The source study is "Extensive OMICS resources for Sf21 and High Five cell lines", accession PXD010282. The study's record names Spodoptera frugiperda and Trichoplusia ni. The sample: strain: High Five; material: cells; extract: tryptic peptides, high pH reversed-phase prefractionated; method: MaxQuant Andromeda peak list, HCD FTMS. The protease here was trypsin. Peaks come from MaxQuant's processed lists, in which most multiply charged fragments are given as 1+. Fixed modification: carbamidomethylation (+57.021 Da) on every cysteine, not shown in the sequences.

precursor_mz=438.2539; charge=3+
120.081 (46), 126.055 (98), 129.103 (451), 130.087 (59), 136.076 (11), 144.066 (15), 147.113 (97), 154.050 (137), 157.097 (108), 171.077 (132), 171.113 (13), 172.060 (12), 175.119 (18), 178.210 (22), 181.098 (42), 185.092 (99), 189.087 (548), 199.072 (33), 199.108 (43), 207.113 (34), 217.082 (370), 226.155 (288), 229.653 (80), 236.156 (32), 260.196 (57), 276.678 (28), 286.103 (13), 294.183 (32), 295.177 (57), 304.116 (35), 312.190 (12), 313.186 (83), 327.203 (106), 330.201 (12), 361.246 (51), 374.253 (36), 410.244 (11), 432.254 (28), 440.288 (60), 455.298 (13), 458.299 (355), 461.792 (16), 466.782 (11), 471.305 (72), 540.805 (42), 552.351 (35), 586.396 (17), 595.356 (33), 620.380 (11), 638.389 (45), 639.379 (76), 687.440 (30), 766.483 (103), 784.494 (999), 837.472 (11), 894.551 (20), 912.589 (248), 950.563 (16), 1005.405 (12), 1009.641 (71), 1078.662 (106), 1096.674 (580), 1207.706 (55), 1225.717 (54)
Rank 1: SESPKPTKPTLK (99%)
Modified residues: none; Formula: C58H101N15O19; Calculated monoisotopic mass: 1311.7398 Da; Error: +0.0 ppm; Backbone bonds with an ion: 11 of 11; From protein: DNA polymerase (LOC113492873, A0A7E5VDK4); Organism: Trichoplusia ni; Order taken from the database: none
Identified fragments:
- y(1)+, 147.113
- y(2)+, 260.196
- y(3)+, 361.246
- y(4)+, 458.299
- y(4)++, 229.653
- y(5)+, 586.396
- y(6)+, 687.440
- y(7)+, 784.494
- y(8)+, 912.589
- y(9)+, 1009.641
- y(10)+, 1096.674
- y(11)+, 1225.717
- b(2)+, 217.082
- b(3)+, 304.116
- y(1)-H2O+, 129.103
- y(1)-NH3+, 130.087
- y(4)-H2O+, 440.288
- y(7)-H2O+, 766.483
- y(10)-H2O+, 1078.662
- y(11)-H2O+, 1207.706
- b(2)-H2O+, 199.072
- b(3)-H2O+, 286.103
- a(2)+, 189.087
- precursor-H2O+++, 432.254
- int SP-CO, 157.097
- int PT-CO, 171.113
- int PT-H2O, 181.098
- int SP, 185.092
- int PT, 199.108
- int PK, 226.155
- int PTL-H2O, 294.183
- int SPK-H2O, 295.177
- int PTL, 312.190
- int SPK, 313.186
- int KPT, 327.203
- int SPKP, 410.244
- int KPTK, 455.298
- int PKPTK, 552.351
- int PTKPTL, 638.389